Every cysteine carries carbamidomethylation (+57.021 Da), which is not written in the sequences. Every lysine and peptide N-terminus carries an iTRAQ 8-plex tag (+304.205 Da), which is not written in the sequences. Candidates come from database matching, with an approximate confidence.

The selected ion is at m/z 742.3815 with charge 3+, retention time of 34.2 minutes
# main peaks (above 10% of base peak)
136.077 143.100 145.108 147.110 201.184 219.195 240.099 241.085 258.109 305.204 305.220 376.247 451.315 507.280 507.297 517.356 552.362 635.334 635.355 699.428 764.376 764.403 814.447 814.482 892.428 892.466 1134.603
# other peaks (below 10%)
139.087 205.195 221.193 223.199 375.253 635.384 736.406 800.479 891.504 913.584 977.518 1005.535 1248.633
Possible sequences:
  AMQEQLENYDFTK	99%
Mods: only the fixed ones | Calculated monoisotopic mass: 2224.1295 Da | Mass error: -3.1 ppm | Bonds covered: 11 of 12 | Protein match: EH domain containing 4 (EHD4, A0ABI7XMM9) | Position in protein: 390-402 | Protein's organism: Felis catus | Measured neutral mass: 2224.123 Da | Residues whose order the peaks leave open: E7-N8
Fragment annotation: 451.315 = y1 | 552.362 = y2 | 699.428 = y3 | 814.447 = y4 | 977.518 = y5 | 376.247 = b1 | 507.297 = b2 | 635.355 = b3 | 764.403 = b4 | 892.466 = b5 | 1005.535 = b6 | 1248.633 = b8 | 240.099 = int(QE-18) | 258.109 = int(QE) | 136.077 = immonium Y

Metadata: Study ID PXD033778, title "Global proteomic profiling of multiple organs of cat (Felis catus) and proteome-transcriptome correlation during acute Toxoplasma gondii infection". Sample organism: Felis catus. Sample conditions: time: 7 days post-infection. Digestion enzyme: trypsin. MS/MS acquired on TripleTOF 5600.